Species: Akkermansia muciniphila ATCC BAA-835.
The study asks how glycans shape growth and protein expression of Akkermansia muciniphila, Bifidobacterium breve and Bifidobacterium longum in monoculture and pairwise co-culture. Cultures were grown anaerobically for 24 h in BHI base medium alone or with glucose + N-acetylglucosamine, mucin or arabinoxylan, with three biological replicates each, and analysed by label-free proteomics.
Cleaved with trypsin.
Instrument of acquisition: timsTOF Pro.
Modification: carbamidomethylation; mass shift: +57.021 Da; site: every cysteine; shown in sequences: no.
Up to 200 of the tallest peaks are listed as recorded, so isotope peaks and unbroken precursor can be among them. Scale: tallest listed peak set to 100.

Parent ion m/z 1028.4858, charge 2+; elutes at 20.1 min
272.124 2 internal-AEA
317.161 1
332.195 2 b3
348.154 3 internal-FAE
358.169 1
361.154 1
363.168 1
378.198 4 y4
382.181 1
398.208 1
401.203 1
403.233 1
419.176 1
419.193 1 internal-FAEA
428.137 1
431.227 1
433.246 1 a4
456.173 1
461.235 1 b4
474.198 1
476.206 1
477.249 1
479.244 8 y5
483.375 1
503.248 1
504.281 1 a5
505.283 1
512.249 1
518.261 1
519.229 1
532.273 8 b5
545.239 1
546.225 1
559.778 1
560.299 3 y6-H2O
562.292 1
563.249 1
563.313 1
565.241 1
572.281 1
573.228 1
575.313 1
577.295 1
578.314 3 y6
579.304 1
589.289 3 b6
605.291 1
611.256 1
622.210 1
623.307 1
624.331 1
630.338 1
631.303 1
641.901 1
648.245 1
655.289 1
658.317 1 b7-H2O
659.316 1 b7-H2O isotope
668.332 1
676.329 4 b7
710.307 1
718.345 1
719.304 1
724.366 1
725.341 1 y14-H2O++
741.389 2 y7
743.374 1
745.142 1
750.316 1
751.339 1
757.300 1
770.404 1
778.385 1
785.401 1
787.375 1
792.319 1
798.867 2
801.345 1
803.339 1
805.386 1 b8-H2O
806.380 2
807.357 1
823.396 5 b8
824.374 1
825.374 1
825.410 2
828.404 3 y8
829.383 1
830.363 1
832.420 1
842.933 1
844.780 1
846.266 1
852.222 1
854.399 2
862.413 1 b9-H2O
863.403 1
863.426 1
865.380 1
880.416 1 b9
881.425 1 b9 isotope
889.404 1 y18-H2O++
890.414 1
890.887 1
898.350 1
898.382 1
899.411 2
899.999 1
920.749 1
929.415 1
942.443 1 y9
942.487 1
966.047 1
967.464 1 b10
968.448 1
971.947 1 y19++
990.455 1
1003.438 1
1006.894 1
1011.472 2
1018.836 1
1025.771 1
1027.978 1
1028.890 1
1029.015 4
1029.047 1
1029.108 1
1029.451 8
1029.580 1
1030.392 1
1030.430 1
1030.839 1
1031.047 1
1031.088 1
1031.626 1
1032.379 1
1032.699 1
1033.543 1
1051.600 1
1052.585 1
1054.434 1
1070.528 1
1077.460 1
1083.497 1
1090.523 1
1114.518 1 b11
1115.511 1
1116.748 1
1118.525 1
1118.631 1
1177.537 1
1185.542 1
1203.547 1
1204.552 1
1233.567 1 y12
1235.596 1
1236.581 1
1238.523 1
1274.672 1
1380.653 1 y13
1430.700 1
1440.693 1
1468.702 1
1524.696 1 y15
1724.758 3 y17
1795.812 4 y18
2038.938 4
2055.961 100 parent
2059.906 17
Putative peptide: IFAEAGSFGSFNSYVTSSGK
Estimated probability: 99%
Elemental formula: C93H134N22O31 | Precursor mass error: -0.7 ppm | Bonds covered: 16 of 19 | Neutral mass: 2054.957 Da | Residues the ladder does not order: S17-K20